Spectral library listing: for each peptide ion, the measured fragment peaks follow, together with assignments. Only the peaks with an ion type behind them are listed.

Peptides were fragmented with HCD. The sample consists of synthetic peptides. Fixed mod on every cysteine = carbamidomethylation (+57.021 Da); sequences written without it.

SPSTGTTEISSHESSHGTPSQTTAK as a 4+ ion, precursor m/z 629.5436
157.097 40 a2
161.092 4 internal ST-CO
185.092 45 b2
189.087 4 internal ST
272.125 9 b3
355.163 8 b4-H2O
366.696 14 y7²⁺
373.173 4 b4
412.183 4 b5-H2O
430.196 4 b5
514.260 4 y10²⁺
561.581 5 b17³⁺
585.613 5 y17³⁺
585.946 8 y17³⁺ M+1
592.279 3 y12-H2O²⁺
595.263 26 b18³⁺
607.786 60 y24⁴⁺
608.036 71 y24⁴⁺ M+1
625.042 42 precursor-H2O⁴⁺
625.291 76 precursor-NH3⁴⁺
625.540 72 precursor-NH3⁴⁺ M+1
657.305 4 y13-NH3²⁺
662.305 7 y19³⁺
662.642 10 y19³⁺ M+1
665.816 4 y13²⁺
695.993 13 y20³⁺
715.002 45 y21³⁺
732.390 40 y7
734.357 9 y14²⁺
748.684 29 y22³⁺
761.330 8 b8
777.698 57 y23³⁺
777.859 6 y15²⁺
778.026 100 y23³⁺ M+1
804.360 7 b16-H2O²⁺
810.040 4 y24³⁺
810.374 10 y24³⁺ M+1
812.376 3 y16-H2O²⁺
821.375 30 y16²⁺
877.921 15 y17²⁺
890.450 8 y9
892.386 5 b18²⁺
942.436 9 y18²⁺
992.962 6 y19²⁺
1071.993 9 y21²⁺
Conf.: 99%

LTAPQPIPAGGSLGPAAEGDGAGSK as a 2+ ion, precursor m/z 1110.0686
101.071 5 immonium Q
169.097 3 internal AP
183.149 10 internal PI-CO
197.129 6 b2-H2O
198.124 9 internal PQ-CO
211.144 6 internal PI
215.139 2 b2
226.119 81 internal PQ
268.166 9 b3-H2O
283.141 2 internal PAGG
286.178 1 b3
291.166 6 y3
297.155 11 internal APQ
323.171 11 internal PQP
339.202 7 internal QPI
362.207 2 y4
365.220 4 b4-H2O
370.174 2 internal PAGGS
379.232 2 internal PIPA
383.228 4 b4
394.206 2 internal APQP
398.206 2 internal TAPQ
419.225 20 y5
436.255 35 internal PQPI
493.280 4 b5-H2O
511.289 9 b5
534.251 2 y6
590.327 3 b6-H2O
591.272 15 y7
608.344 4 b6
702.299 2 y8-H2O
703.414 9 b7-H2O
704.409 2 b7-NH3
720.314 10 y8
721.434 7 b7
740.852 4 y18-H2O²⁺
749.860 42 y18²⁺
791.355 10 y9
806.409 2 y19²⁺
854.930 10 y20²⁺
862.395 2 y10
889.520 1 b9
941.447 2 y11-H2O
958.484 2 y22-H2O²⁺
958.973 5 y22-NH3²⁺
959.443 24 y11
967.485 13 y22²⁺
998.456 2 y12-H2O
1003.006 4 y23²⁺
1016.466 29 y12
1129.548 8 y13
1216.573 4 y14
1273.607 7 y15
1312.625 1 y16-H2O
1330.624 14 y16
1401.670 5 y17
1480.707 9 y18-H2O
1498.714 100 y18
1611.794 2 y19
1690.845 2 y20-H2O
1708.849 20 y20
Conf.: 99%

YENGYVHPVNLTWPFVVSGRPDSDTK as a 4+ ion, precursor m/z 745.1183
110.071 3 immonium H
129.102 2 y1-H2O
136.076 70 immonium Y
147.113 3 y1
159.092 17 immonium W
217.133 3 internal PF-CO
230.150 2 y2-H2O
237.134 2 internal VH
245.129 5 internal PF
248.160 34 y2
265.118 68 a2
293.113 56 b2
311.173 3 internal PVN
335.136 4 internal NGY
344.196 5 internal PFV
407.157 4 b3
434.203 2 internal NGYV
450.219 7 y4
457.218 2 internal GYVH
464.182 2 b4
468.909 12 y13³⁺
530.253 2 b9²⁺
530.935 4 y14³⁺
531.271 5 y10²⁺
580.801 4 y11²⁺
587.274 3 b10²⁺
635.301 2 b11-NH3²⁺
654.334 6 y12²⁺
685.335 3 b12-H2O²⁺
685.828 3 b12-NH3²⁺
693.845 2 y13-H2O²⁺
694.336 4 b12²⁺
702.860 63 y13²⁺
705.701 8 y19³⁺
740.613 4 precursor-H2O⁴⁺
740.866 15 precursor-NH3⁴⁺
741.113 19 precursor-NH3⁴⁺ M+1
741.362 17 precursor-NH3⁴⁺ M+2
751.387 9 y20³⁺
778.373 4 b13-H2O²⁺
778.869 4 b13-NH3²⁺
784.405 5 y21³⁺
787.389 4 b13²⁺
795.897 16 y14²⁺
838.757 5 y22³⁺
846.431 8 y15²⁺
857.777 18 y23³⁺
858.105 34 y23³⁺ M+1
863.365 5 b7
875.419 4 y8
895.793 100 y24³⁺
902.959 3 y16²⁺
938.805 21 y25³⁺
939.135 44 y25³⁺ M+1
959.986 6 y17²⁺
962.452 6 y9
1009.526 2 y18²⁺
1058.048 20 y19²⁺
1058.548 31 y19²⁺ M+1
1061.524 8 y10
1126.578 6 y20²⁺
1160.585 3 y11
1369.649 4 b12-H2O
1387.650 5 b12
1404.714 8 y13
1573.723 2 b13
Conf.: 99%